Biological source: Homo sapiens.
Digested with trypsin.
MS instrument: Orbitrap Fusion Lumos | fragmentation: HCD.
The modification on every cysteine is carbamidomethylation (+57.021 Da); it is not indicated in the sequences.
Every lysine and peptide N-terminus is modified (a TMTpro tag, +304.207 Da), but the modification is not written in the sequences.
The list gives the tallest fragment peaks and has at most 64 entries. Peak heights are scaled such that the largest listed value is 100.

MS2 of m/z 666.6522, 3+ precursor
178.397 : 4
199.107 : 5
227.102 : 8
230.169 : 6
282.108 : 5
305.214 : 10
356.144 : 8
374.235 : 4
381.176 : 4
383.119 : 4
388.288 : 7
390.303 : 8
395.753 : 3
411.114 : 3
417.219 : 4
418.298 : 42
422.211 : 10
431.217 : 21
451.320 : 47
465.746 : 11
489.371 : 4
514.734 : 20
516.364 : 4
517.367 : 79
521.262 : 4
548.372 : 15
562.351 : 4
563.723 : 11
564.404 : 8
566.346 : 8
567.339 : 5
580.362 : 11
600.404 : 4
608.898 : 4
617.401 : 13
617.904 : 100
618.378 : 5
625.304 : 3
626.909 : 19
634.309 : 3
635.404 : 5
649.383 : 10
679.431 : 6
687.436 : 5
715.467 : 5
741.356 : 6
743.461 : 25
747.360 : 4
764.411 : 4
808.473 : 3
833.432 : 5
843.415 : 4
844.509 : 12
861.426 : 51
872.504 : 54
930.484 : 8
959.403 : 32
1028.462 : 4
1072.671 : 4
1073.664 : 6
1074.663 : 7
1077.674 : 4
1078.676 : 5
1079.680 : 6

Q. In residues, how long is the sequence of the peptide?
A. Length: 11 residues.

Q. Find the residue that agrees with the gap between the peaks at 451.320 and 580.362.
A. They sit 129.042 apart, and that matches glutamate (E) (residue mass 129.043).

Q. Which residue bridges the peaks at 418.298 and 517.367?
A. The spacing of 99.069 matches valine (V), whose residue mass is 99.068.

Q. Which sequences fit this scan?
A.
1. IVPEEPS[Phospho]DS[Phospho]EK, almost certain

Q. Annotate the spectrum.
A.
m/z 517.37: b2+
m/z 872.50: b5+
m/z 451.32: y1+
m/z 418.30: b1+
m/z 743.46: b4+
m/z 514.73: y6-H3PO4++
m/z 844.51: a5+
m/z 563.72: y6++
m/z 580.36: y2+
m/z 305.21: cleaved tag
m/z 649.38: y3-H3PO4+
m/z 356.14: int PEE
m/z 390.30: a1+
m/z 715.47: a4+
m/z 489.37: a2+
m/z 747.36: y3+
m/z 562.35: y2-H2O+
m/z 764.41: y4-H3PO4+
m/z 1028.46: y6-H3PO4+